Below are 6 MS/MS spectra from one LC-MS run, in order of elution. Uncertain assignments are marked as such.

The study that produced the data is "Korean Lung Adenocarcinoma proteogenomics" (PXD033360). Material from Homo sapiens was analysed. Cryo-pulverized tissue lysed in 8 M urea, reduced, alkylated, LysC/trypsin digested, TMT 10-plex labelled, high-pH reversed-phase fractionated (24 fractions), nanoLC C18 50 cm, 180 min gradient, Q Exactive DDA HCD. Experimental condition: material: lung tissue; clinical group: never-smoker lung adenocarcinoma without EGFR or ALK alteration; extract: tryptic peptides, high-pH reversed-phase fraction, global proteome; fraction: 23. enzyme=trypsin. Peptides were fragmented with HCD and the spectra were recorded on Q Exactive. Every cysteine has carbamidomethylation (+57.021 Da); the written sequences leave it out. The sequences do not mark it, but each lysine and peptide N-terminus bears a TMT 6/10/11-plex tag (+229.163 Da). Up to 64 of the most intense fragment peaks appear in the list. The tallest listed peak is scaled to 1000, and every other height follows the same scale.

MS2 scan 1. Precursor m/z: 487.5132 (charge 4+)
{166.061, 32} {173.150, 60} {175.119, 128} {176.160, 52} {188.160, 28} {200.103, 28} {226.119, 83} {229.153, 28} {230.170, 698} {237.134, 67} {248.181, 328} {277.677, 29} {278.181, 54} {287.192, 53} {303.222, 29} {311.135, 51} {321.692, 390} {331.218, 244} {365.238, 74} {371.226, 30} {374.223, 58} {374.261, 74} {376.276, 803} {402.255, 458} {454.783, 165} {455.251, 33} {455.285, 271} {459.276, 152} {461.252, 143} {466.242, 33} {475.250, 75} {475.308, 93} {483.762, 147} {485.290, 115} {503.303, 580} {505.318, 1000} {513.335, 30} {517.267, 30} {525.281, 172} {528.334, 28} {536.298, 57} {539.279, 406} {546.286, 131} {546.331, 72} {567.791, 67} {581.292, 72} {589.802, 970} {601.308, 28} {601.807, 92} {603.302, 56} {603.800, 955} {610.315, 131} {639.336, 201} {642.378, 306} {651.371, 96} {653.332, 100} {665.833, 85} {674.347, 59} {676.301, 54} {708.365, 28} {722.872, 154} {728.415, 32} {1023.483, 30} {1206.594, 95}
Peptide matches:
1) TATPQQAQEVHEK plus a sodium ion in place of a proton (+21.982 Da), site not determined | 90%
Species: Homo sapiens
Measured neutral mass: 1946.024 Da
Peak identities:
{166.061, 32}(?) {173.150, 60}(?) {175.119, 128}(?) {176.160, 52}(?) {188.160, 28}(?) {200.103, 28}(int. QA) {226.119, 83}(int. PQ) {229.153, 28}(?) {230.170, 698}(whole tag) {237.134, 67}(int. VH) {248.181, 328}(?) {277.677, 29}(?) {278.181, 54}(?) {287.192, 53}(?) {303.222, 29}(a(1)) {311.135, 51}(?) {321.692, 390}(y(3)^2) {331.218, 244}(b(1)) {365.238, 74}(?) {371.226, 30}(y(4)^2) {374.223, 58}(?) {374.261, 74}(a(2)) {376.276, 803}(y(1)) {402.255, 458}(b(2)) {454.783, 165}(?) {455.251, 33}(?) {455.285, 271}(?) {459.276, 152}(?) {461.252, 143}(?) {466.242, 33}(?) {475.250, 75}(?) {475.308, 93}(a(3)) {483.762, 147}(?) {485.290, 115}(b(3)-18) {503.303, 580}(b(3)) {505.318, 1000}(y(2)) {513.335, 30}(?) {517.267, 30}(?) {525.281, 172}(?) {528.334, 28}(?) {536.298, 57}(?) {539.279, 406}(?) {546.286, 131}(y(7)^2) {546.331, 72}(?) {567.791, 67}(?) {581.292, 72}(?) {589.802, 970}(?) {601.308, 28}(y(8)-18^2) {601.807, 92}(y(8)-17^2) {603.302, 56}(?) {603.800, 955}(?) {610.315, 131}(y(8)^2) {639.336, 201}(?) {642.378, 306}(y(3)) {651.371, 96}(?) {653.332, 100}(?) {665.833, 85}(y(9)-17^2) {674.347, 59}(y(9)^2) {676.301, 54}(?) {708.365, 28}(?) {722.872, 154}(y(10)^2) {728.415, 32}(b(5)) {1023.483, 30}(?) {1206.594, 95}(b(9))

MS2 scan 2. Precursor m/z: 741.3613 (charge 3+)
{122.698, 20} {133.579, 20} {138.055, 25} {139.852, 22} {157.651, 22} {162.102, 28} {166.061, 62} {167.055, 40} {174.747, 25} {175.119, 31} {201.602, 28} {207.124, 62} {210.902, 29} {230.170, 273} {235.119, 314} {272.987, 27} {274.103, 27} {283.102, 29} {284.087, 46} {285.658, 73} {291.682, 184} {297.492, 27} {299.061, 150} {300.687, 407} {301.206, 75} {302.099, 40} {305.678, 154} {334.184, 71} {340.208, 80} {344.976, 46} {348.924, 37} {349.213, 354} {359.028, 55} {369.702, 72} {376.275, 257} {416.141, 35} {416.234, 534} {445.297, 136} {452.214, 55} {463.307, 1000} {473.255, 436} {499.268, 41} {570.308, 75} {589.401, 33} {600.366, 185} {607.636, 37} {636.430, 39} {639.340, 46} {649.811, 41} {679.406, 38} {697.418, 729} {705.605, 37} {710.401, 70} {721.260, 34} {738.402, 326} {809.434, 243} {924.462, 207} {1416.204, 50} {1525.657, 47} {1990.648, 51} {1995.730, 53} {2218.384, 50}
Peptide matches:
1) ADGPPAADGEDGQDPHSK | 99%
Species: Homo sapiens
Measured neutral mass: 2221.062 Da
Termini: one end was not made by the enzyme
Peak identities:
{122.698, 20}(?) {133.579, 20}(?) {138.055, 25}(?) {139.852, 22}(?) {157.651, 22}(?) {162.102, 28}(?) {166.061, 62}(?) {167.055, 40}(?) {174.747, 25}(?) {175.119, 31}(?) {201.602, 28}(?) {207.124, 62}(int. PH-28) {210.902, 29}(?) {230.170, 273}(whole tag) {235.119, 314}(int. PH) {272.987, 27}(?) {274.103, 27}(?) {283.102, 29}(?) {284.087, 46}(int. DGE-18) {285.658, 73}(?) {291.682, 184}(y(3)-18^2) {297.492, 27}(?) {299.061, 150}(?) {300.687, 407}(y(3)^2) {301.206, 75}(b(1)) {302.099, 40}(int. DGE) {305.678, 154}(?) {334.184, 71}(?) {340.208, 80}(y(4)-18^2) {344.976, 46}(?) {348.924, 37}(?) {349.213, 354}(y(4)^2) {359.028, 55}(?) {369.702, 72}(?) {376.275, 257}(y(1)) {416.141, 35}(int. DGQD) {416.234, 534}(b(2)) {445.297, 136}(y(2)-18) {452.214, 55}(int. PPAAD) {463.307, 1000}(y(2)) {473.255, 436}(b(3)) {499.268, 41}(y(7)^2) {570.308, 75}(b(4)) {589.401, 33}(?) {600.366, 185}(y(3)) {607.636, 37}(?) {636.430, 39}(?) {639.340, 46}(?) {649.811, 41}(y(10)^2) {679.406, 38}(y(4)-18) {697.418, 729}(y(4)) {705.605, 37}(?) {710.401, 70}(a(6)) {721.260, 34}(?) {738.402, 326}(b(6)) {809.434, 243}(b(7)) {924.462, 207}(b(8)) {1416.204, 50}(?) {1525.657, 47}(b(14)) {1990.648, 51}(?) {1995.730, 53}(?) {2218.384, 50}(?)

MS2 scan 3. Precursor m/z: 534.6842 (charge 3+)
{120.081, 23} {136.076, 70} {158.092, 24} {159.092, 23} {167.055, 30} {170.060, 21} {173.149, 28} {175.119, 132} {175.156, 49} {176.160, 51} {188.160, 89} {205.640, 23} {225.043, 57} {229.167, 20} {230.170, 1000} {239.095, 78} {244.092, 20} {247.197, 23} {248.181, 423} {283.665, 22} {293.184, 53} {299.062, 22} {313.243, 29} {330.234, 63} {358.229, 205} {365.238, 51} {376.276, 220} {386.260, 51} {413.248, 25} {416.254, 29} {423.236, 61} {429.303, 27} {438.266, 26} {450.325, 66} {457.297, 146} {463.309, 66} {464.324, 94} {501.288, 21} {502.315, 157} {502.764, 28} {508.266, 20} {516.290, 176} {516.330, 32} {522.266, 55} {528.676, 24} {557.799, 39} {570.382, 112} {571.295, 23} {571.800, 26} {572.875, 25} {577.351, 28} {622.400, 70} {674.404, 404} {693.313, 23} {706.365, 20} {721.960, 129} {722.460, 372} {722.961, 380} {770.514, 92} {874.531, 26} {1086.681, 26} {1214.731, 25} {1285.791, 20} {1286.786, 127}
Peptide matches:
1) QVIKPNSK isolated at M+1 | 99%
Species: Homo sapiens
Measured neutral mass: 1601.031 Da (M+1 peak)
Peak identities:
{120.081, 23}(?) {136.076, 70}(?) {158.092, 24}(?) {159.092, 23}(?) {167.055, 30}(?) {170.060, 21}(?) {173.149, 28}(?) {175.119, 132}(?) {175.156, 49}(?) {176.160, 51}(?) {188.160, 89}(?) {205.640, 23}(?) {225.043, 57}(?) {229.167, 20}(?) {230.170, 1000}(whole tag) {239.095, 78}(?) {244.092, 20}(?) {247.197, 23}(?) {248.181, 423}(?) {283.665, 22}(?) {293.184, 53}(?) {299.062, 22}(?) {313.243, 29}(?) {330.234, 63}(a(1)) {358.229, 205}(b(1)) {365.238, 51}(?) {376.276, 220}(y(1)) {386.260, 51}(?) {413.248, 25}(?) {416.254, 29}(?) {423.236, 61}(?) {429.303, 27}(a(2)) {438.266, 26}(?) {450.325, 66}(?) {457.297, 146}(b(2)) {463.309, 66}(y(2)) {464.324, 94}(b(4)^2) {501.288, 21}(?) {502.315, 157}(?) {502.764, 28}(?) {508.266, 20}(?) {516.290, 176}(?) {516.330, 32}(y(5)^2) {522.266, 55}(?) {528.676, 24}(p-17^3) {557.799, 39}(?) {570.382, 112}(b(3)) {571.295, 23}(?) {571.800, 26}(?) {572.875, 25}(y(6)^2) {577.351, 28}(y(3)) {622.400, 70}(?) {674.404, 404}(y(4)) {693.313, 23}(?) {706.365, 20}(?) {721.960, 129}(?) {722.460, 372}(?) {722.961, 380}(?) {770.514, 92}(?) {874.531, 26}(?) {1086.681, 26}(?) {1214.731, 25}(?) {1285.791, 20}(?) {1286.786, 127}(?)

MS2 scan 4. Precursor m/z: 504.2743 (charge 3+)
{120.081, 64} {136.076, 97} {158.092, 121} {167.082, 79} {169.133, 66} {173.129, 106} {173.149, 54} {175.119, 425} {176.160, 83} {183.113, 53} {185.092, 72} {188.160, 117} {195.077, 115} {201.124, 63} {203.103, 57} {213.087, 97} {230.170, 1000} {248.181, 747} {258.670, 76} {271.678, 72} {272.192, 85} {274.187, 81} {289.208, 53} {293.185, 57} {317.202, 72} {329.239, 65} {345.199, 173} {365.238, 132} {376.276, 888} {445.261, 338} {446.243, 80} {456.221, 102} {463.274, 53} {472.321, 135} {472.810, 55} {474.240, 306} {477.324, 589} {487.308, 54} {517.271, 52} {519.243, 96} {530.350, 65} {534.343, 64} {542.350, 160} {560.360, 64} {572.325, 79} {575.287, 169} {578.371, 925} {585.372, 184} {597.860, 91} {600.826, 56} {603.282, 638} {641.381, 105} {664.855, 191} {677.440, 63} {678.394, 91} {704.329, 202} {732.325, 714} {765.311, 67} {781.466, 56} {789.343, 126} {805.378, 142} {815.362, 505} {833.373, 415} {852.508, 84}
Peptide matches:
1) DEEETVTTK isolated at M+1 | 99%
Species: Homo sapiens
Measured neutral mass: 1509.801 Da (M+1 peak)
Peak identities:
{120.081, 64}(?) {136.076, 97}(?) {158.092, 121}(?) {167.082, 79}(?) {169.133, 66}(?) {173.129, 106}(int. TV-28) {173.149, 54}(?) {175.119, 425}(?) {176.160, 83}(?) {183.113, 53}(int. TV-18) {185.092, 72}(int. TT-18) {188.160, 117}(?) {195.077, 115}(?) {201.124, 63}(int. TV) {203.103, 57}(int. TT) {213.087, 97}(?) {230.170, 1000}(whole tag) {248.181, 747}(?) {258.670, 76}(?) {271.678, 72}(?) {272.192, 85}(?) {274.187, 81}(?) {289.208, 53}(?) {293.185, 57}(?) {317.202, 72}(a(1)) {329.239, 65}(?) {345.199, 173}(b(1)) {365.238, 132}(?) {376.276, 888}(y(1)) {445.261, 338}(y(6)-18^2) {446.243, 80}(a(2)) {456.221, 102}(?) {463.274, 53}(?) {472.321, 135}(?) {472.810, 55}(?) {474.240, 306}(b(2)) {477.324, 589}(y(2)) {487.308, 54}(?) {517.271, 52}(?) {519.243, 96}(?) {530.350, 65}(?) {534.343, 64}(?) {542.350, 160}(?) {560.360, 64}(y(3)-18) {572.325, 79}(?) {575.287, 169}(a(3)) {578.371, 925}(y(3)) {585.372, 184}(?) {597.860, 91}(?) {600.826, 56}(?) {603.282, 638}(b(3)) {641.381, 105}(?) {664.855, 191}(?) {677.440, 63}(y(4)) {678.394, 91}(?) {704.329, 202}(a(4)) {732.325, 714}(b(4)) {765.311, 67}(?) {781.466, 56}(?) {789.343, 126}(?) {805.378, 142}(a(5)) {815.362, 505}(b(5)-18) {833.373, 415}(b(5)) {852.508, 84}(?)

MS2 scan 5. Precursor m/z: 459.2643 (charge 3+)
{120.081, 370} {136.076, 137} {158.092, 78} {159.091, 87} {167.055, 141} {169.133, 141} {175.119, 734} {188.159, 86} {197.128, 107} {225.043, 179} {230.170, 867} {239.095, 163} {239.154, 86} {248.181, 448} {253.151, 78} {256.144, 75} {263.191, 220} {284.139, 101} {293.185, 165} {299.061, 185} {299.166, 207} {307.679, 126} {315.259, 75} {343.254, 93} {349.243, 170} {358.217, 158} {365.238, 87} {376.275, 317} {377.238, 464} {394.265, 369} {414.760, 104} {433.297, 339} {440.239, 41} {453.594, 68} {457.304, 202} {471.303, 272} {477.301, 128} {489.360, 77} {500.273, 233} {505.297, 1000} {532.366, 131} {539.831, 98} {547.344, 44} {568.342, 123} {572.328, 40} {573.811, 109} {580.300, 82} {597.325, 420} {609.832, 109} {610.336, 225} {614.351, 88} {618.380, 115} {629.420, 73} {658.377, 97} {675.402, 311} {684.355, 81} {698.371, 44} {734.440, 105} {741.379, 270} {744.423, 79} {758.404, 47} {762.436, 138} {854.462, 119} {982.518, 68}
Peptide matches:
1) FQLGSPWRR | 99%
Species: Homo sapiens
Measured neutral mass: 1374.771 Da
Termini: one end was not made by the enzyme
Peak identities:
{120.081, 370}(immonium F) {136.076, 137}(?) {158.092, 78}(y(1)-17) {159.091, 87}(immonium W) {167.055, 141}(?) {169.133, 141}(?) {175.119, 734}(y(1)) {188.159, 86}(?) {197.128, 107}(?) {225.043, 179}(?) {230.170, 867}(whole tag) {239.095, 163}(?) {239.154, 86}(?) {248.181, 448}(?) {253.151, 78}(?) {256.144, 75}(int. PW-28) {263.191, 220}(?) {284.139, 101}(int. PW) {293.185, 165}(?) {299.061, 185}(?) {299.166, 207}(y(4)-17^2) {307.679, 126}(y(4)^2) {315.259, 75}(?) {343.254, 93}(?) {349.243, 170}(a(1)) {358.217, 158}(?) {365.238, 87}(?) {376.275, 317}(?) {377.238, 464}(b(1)) {394.265, 369}(?) {414.760, 104}(?) {433.297, 339}(?) {440.239, 41}(int. PWR) {453.594, 68}(p-17^3) {457.304, 202}(?) {471.303, 272}(?) {477.301, 128}(a(2)) {489.360, 77}(?) {500.273, 233}(y(8)^2) {505.297, 1000}(b(2)) {532.366, 131}(?) {539.831, 98}(?) {547.344, 44}(?) {568.342, 123}(?) {572.328, 40}(?) {573.811, 109}(?) {580.300, 82}(?) {597.325, 420}(y(4)-17) {609.832, 109}(?) {610.336, 225}(?) {614.351, 88}(y(4)) {618.380, 115}(b(3)) {629.420, 73}(?) {658.377, 97}(b(4)-17) {675.402, 311}(b(4)) {684.355, 81}(y(5)-17) {698.371, 44}(?) {734.440, 105}(a(5)) {741.379, 270}(y(6)-17) {744.423, 79}(b(5)-18) {758.404, 47}(y(6)) {762.436, 138}(b(5)) {854.462, 119}(y(7)-17) {982.518, 68}(y(8)-17)

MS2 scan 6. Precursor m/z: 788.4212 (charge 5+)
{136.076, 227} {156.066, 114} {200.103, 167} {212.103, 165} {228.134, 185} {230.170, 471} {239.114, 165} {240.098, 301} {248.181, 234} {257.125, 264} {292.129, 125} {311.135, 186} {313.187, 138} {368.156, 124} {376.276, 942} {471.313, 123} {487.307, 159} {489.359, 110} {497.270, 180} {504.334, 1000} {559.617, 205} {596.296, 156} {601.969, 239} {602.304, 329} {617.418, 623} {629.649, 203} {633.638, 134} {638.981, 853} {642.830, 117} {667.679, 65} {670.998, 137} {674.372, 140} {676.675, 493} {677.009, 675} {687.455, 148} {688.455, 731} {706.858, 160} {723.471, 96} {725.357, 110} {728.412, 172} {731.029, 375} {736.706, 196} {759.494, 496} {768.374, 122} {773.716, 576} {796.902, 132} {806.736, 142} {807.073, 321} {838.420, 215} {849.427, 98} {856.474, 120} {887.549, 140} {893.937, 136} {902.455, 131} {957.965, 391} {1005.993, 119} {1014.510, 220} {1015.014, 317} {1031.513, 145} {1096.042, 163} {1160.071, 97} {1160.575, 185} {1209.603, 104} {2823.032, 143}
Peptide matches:
1) QLQEQHYQQYM[Oxidation]QQLYQVQLAQQQAALQK isolated at M+1 | 80%
Measured neutral mass: 3937.070 Da (M+1 peak)
Peak identities:
{136.076, 227}(immonium Y) {156.066, 114}(?) {200.103, 167}(?) {212.103, 165}(?) {228.134, 185}(?) {230.170, 471}(whole tag) {239.114, 165}(?) {240.098, 301}(?) {248.181, 234}(?) {257.125, 264}(?) {292.129, 125}(?) {311.135, 186}(?) {313.187, 138}(int. QLA) {368.156, 124}(?) {376.276, 942}(y(1)) {471.313, 123}(b(2)) {487.307, 159}(y(2)-17) {489.359, 110}(?) {497.270, 180}(b(6)^2) {504.334, 1000}(y(2)) {559.617, 205}(?) {596.296, 156}(?) {601.969, 239}(?) {602.304, 329}(?) {617.418, 623}(y(3)) {629.649, 203}(?) {633.638, 134}(?) {638.981, 853}(?) {642.830, 117}(b(8)^2) {667.679, 65}(?) {670.998, 137}(?) {674.372, 140}(?) {676.675, 493}(?) {677.009, 675}(?) {687.455, 148}(?) {688.455, 731}(y(4)) {706.858, 160}(b(9)^2) {723.471, 96}(?) {725.357, 110}(?) {728.412, 172}(b(4)) {731.029, 375}(?) {736.706, 196}(?) {759.494, 496}(y(5)) {768.374, 122}(?) {773.716, 576}(?) {796.902, 132}(?) {806.736, 142}(?) {807.073, 321}(?) {838.420, 215}(?) {849.427, 98}(?) {856.474, 120}(b(5)) {887.549, 140}(y(6)) {893.937, 136}(?) {902.455, 131}(?) {957.965, 391}(?) {1005.993, 119}(?) {1014.510, 220}(?) {1015.014, 317}(?) {1031.513, 145}(?) {1096.042, 163}(?) {1160.071, 97}(?) {1160.575, 185}(?) {1209.603, 104}(?) {2823.032, 143}(?)